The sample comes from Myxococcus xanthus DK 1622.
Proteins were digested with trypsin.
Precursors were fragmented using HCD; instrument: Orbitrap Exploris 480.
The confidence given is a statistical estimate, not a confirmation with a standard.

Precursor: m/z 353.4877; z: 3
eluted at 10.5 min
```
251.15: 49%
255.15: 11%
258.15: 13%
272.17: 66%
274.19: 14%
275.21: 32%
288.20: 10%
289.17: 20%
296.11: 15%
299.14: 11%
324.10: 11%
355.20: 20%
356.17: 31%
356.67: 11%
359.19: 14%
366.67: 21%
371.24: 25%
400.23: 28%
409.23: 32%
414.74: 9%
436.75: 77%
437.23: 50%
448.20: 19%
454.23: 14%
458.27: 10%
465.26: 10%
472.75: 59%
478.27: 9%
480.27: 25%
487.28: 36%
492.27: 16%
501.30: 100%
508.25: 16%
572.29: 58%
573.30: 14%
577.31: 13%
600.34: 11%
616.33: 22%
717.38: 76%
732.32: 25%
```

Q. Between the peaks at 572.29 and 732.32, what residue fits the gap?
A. The difference is 160.03, which corresponds to cysteine (C) with carbamidomethylation, residue mass 160.03.

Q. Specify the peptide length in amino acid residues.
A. Residue count: 7.

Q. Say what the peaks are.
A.
| m/z | ion |
|---|---|
| 255.15 | y2-17 |
| 272.17 | y2 |
| 299.14 | a2 |
| 366.67 | y5^2+ |
| 409.23 | y3 |
| 448.20 | y6^2+ |
| 572.29 | y4 |
| 732.32 | y5 |

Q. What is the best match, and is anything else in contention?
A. YYC(+57.02)YHPR (prob. 99%)

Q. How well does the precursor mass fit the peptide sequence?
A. Taking 353.4886 as the calculated m/z, the error equals -2.6 ppm.

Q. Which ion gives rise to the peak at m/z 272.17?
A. Peak at m/z 272.17, assigned y2: the last 2 residues (PR), charge 1+.

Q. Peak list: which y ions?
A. y2, y3, y4, y5 and y6.

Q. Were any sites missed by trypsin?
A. None present.